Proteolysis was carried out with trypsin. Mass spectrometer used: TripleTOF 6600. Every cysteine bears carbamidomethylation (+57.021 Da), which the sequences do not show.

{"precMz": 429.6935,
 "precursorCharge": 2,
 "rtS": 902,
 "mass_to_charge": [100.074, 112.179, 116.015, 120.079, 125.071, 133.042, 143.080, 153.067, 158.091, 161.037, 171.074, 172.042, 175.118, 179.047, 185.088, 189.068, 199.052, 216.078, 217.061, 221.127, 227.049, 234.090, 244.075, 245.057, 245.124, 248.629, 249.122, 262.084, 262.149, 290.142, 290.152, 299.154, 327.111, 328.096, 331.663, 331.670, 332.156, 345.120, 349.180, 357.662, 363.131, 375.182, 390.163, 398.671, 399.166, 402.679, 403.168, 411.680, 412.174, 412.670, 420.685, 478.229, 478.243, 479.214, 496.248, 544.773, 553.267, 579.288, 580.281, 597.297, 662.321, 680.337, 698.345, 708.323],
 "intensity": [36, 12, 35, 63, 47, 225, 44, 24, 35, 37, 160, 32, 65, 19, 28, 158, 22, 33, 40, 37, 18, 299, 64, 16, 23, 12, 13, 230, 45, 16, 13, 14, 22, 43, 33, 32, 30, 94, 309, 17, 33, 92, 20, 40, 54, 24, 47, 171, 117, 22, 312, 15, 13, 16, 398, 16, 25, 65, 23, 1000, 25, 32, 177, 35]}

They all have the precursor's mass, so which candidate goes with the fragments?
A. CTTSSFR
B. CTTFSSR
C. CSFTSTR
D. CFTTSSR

B, i.e. CTTFSSR.

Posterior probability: 0.99
Peak identities: {"120.079": "immonium F", "133.042": "a1", "158.091": "y1-NH3", "175.118": "y1", "221.127": "int TF-CO", "234.090": "a2", "244.075": "b2-H2O", "245.124": "y2-NH3", "248.629": "y4(2+)", "249.122": "int TF", "262.084": "b2", "262.149": "y2", "290.142": "y5-H2O(2+)", "299.154": "y5(2+)", "332.156": "y3-NH3", "345.120": "b3-H2O", "349.180": "y3", "363.131": "b3", "420.685": "parent-H2O(2+)", "478.243": "y4-H2O", "496.248": "y4", "579.288": "y5-H2O", "580.281": "y5-H2O isotope", "597.297": "y5", "680.337": "y6-H2O", "698.345": "y6"}